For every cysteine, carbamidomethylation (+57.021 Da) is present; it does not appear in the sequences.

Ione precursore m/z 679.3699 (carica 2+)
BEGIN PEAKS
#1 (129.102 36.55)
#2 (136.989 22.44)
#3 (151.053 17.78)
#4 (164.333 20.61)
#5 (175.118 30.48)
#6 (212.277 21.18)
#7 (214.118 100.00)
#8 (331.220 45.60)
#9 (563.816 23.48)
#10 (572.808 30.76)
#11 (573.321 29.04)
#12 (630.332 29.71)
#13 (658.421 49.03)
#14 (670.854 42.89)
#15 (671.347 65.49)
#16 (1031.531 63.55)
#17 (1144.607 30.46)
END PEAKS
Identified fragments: 658.421 (y6), 1031.531 (y9), 1144.607 (y10), 572.808 (y10++), 214.118 (b2), 129.102 (y1-H2O), 670.854 (precursor-NH3++)
Best candidate: VNIDEEPKKGTK
Probability correct: 90%
Mass error: +0.3 ppm; Explained intensity: 54%; Bond coverage: 3 of 11; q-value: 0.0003; Organism: Bacillus atrophaeus; Residues the ladder does not order: V1-N2, D4-E6, P7-K12

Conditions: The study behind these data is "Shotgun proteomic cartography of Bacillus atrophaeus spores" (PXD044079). Species: Bacillus atrophaeus ATCC 9372. Sample details: strain: ATCC 9372; material: spores; extract: SDS-PAGE single band, trypsin digest. The proteins underwent trypsin digestion. For these measurements the instrument was Q Exactive HF.